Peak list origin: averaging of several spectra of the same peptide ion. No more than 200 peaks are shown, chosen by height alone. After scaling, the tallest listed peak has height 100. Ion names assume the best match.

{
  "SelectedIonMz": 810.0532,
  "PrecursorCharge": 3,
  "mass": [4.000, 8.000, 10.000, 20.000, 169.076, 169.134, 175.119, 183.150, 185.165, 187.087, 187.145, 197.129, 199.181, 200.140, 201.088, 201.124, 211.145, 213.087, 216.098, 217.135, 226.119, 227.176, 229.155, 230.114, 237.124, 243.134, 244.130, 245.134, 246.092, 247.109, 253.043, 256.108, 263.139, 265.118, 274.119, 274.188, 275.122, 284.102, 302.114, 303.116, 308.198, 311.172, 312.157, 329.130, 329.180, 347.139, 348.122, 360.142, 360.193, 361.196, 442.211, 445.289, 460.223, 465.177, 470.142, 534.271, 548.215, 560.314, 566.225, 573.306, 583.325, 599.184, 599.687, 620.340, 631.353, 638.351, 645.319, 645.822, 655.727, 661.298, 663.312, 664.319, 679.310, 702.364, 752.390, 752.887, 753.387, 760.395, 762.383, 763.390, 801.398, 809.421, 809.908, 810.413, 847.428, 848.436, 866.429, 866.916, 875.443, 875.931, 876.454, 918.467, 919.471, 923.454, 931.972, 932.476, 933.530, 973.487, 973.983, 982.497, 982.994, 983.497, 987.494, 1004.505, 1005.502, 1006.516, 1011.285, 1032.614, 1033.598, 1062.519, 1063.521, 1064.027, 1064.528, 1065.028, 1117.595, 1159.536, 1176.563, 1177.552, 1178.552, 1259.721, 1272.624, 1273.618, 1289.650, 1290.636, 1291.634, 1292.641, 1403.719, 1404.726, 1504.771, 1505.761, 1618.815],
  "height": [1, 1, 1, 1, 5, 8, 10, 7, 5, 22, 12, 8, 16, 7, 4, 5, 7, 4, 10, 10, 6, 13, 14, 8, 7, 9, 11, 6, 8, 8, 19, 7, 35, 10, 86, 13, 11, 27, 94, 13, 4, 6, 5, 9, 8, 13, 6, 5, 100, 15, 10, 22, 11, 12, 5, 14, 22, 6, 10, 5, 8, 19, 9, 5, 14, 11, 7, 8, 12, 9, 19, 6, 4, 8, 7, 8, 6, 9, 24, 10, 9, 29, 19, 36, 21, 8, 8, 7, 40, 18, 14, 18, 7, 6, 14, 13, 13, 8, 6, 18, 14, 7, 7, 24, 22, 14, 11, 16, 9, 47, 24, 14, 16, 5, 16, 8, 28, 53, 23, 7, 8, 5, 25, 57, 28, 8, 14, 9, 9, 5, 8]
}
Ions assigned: 445.29 [y4], 560.31 [y5], 631.35 [y6], 760.40 [y7], 847.43 [y8], 918.47 [y9], 1062.52 [y11], 1177.55 [y12], 1290.64 [y13], 645.82 [y13++], 1403.72 [y14], 702.36 [y14++], 1504.77 [y15], 752.89 [y15++], 1618.82 [y16], 875.44 [y17++], 931.97 [y18++], 982.50 [y19++], 302.11 [b2], 465.18 [b3], 566.23 [b4], 679.31 [b5], 987.49 [y10-H2O], 1159.54 [y12-H2O], 1272.62 [y13-H2O], 801.40 [y16-NH3++], 866.43 [y17-H2O++], 866.92 [y17-NH3++], 923.45 [y18-NH3++], 973.49 [y19-H2O++], 284.10 [b2-H2O], 548.22 [b4-H2O], 661.30 [b5-H2O], 274.12 [a2], 199.18 [int. II-CO], 201.09 [int. EA], 216.10 [int. NT], 217.14 [int. LM-CO], 227.18 [int. II], 237.12 [int. YT-CO], 245.13 [int. LM], 246.09 [int. MN], 247.11 [int. YT-H2O], 265.12 [int. YT], 311.17 [int. NTI-H2O], 329.13 [int. MNT-H2O], 329.18 [int. NTI], 347.14 [int. MNT], 460.22 [int. TLMN], 275.12 [a2 13C], 303.12 [b2 13C], 753.39 [y15++ 13C], 848.44 [y8 13C], 875.93 [y17++ 13C], 919.47 [y9 13C], 932.48 [y18++ 13C], 973.98 [y19-H2O++ 13C], 982.99 [y19++ 13C], 983.50 [y19++ 13C2], 1063.52 [y11 13C], 1064.53 [y11 13C2], 1178.55 [y12 13C], 1273.62 [y13-H2O 13C], 1291.63 [y13 13C], 1292.64 [y13 13C2], 1404.73 [y14 13C], 1505.76 [y15 13C]
Putative peptide: DWYTLMNTIIN[Deamidated]GSASEADAARK (confidence 0.99)
PTMs: deamidation on N11 | Elemental formula: C104H162N28O37S | Protein: Stringent starvation protein A (sspA, P0ACA3) | Protein's organism: Escherichia coli | Stretches of unproven order: D1-W2, G12-S13, A19-K22

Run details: The sample was prepared from Escherichia coli. Precursors were fragmented using HCD.